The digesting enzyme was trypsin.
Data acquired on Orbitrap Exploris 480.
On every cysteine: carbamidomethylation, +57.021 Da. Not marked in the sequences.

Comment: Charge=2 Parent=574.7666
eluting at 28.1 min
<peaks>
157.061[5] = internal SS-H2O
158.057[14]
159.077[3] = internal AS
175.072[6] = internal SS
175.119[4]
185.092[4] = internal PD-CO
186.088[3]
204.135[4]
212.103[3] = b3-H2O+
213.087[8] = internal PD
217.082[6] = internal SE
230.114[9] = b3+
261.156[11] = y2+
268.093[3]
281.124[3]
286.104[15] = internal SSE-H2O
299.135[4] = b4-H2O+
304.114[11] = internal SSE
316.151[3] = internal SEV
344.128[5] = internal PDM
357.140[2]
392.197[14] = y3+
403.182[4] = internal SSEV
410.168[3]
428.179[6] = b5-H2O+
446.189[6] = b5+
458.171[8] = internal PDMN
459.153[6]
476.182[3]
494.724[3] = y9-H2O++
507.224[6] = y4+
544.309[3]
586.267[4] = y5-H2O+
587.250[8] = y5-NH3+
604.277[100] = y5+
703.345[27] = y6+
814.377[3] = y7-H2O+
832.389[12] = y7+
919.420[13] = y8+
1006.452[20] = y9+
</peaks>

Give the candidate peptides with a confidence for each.
AASSEVPDMNK
ID confidence: confident

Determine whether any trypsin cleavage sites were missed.
There are none.

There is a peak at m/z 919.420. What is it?
m/z 919.420 is y8+: the last 8 residues (SEVPDMNK), charge 1+.

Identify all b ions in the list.
b3 and b5.